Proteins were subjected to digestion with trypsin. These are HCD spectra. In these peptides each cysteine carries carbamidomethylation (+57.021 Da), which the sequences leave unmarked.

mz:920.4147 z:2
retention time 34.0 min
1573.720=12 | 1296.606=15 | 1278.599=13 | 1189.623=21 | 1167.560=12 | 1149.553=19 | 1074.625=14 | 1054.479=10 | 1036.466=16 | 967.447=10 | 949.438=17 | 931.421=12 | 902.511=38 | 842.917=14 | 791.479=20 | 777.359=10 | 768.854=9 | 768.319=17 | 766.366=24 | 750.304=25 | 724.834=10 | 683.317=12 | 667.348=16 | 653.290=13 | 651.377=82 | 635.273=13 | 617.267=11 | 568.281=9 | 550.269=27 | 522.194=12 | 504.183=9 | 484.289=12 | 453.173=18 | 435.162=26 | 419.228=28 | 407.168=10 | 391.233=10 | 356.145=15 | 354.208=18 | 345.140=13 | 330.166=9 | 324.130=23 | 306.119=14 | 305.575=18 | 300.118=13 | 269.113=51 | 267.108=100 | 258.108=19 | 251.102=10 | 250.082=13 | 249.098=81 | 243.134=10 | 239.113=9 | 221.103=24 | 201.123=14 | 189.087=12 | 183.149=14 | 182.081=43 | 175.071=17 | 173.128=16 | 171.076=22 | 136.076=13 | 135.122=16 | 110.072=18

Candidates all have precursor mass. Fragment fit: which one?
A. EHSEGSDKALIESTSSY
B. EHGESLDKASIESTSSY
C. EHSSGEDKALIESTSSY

B, sequence EHGESLDKASIESTSSY. Matching the b and y ions to the spectrum gives 8 for A, 13 for B and 8 for C.

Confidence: 99%
Assignments: 110.072 immonium H | 136.076 immonium Y | 171.076 internal ST-H2O | 173.128 internal SL-CO | 175.071 internal SS | 182.081 y1+ | 189.087 internal ST | 201.123 internal SL | 239.113 a2+ | 243.134 internal IE | 249.098 b2-H2O+ | 251.102 y2-H2O+ | 267.108 b2+ | 269.113 y2+ | 306.119 b3-H2O+ | 324.130 b3+ | 330.166 internal ESL | 356.145 y3+ | 435.162 b4-H2O+ | 453.173 b4+ | 522.194 b5-H2O+ | 635.273 b6-H2O+ | 653.290 b6+ | 683.317 b13-H2O++ | 750.304 b7-H2O+ | 768.319 b7+ | 777.359 b15-H2O++ | 949.438 b9-H2O+ | 967.447 b9+ | 1036.466 b10-H2O+ | 1054.479 b10+ | 1149.553 b11-H2O+ | 1167.560 b11+ | 1278.599 b12-H2O+ | 1296.606 b12+ | 1573.720 y15+